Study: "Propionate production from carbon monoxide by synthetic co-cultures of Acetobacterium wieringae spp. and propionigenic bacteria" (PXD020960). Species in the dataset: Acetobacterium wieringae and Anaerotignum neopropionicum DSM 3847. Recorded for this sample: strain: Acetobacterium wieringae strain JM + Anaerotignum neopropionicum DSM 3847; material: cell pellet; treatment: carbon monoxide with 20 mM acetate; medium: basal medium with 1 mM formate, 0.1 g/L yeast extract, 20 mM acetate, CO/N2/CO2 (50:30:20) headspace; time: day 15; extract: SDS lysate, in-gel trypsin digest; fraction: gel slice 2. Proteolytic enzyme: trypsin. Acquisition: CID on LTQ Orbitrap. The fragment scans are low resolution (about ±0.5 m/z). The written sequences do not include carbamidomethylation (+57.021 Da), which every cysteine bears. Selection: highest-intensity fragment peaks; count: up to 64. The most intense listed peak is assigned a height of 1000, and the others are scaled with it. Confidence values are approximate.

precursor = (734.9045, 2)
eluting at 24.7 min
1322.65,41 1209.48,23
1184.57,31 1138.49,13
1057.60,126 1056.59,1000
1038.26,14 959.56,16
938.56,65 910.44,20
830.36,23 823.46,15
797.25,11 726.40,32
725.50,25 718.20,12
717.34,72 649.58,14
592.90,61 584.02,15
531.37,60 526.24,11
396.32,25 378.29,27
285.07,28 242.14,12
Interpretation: GNLKPEIADAEALK, 0.99
PTMs: none
Calculated monoisotopic mass: 1467.7933 Da
Error: +0.8 ppm
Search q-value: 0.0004
Protein: Aldehyde ferredoxin oxidoreductase family protein (FXB42_01365, A0A5D0WVH4)
Protein positions: 203-216
Species: Acetobacterium wieringae
Stretches of unproven order: G1-L3, P5-E6, A10-E11
Peak identities: y2-H2O at 242.14, b3 at 285.07, b4-NH3 at 396.32, y5 at 531.37, y11^2 at 592.90, y7 at 717.34, y7 iso1 at 718.20, b8 at 823.46, y8 at 830.36, b9 at 938.56, y10 at 1056.59, y10 iso1 at 1057.60, b11 at 1138.49, y11 at 1184.57, b12 at 1209.48, b13 at 1322.65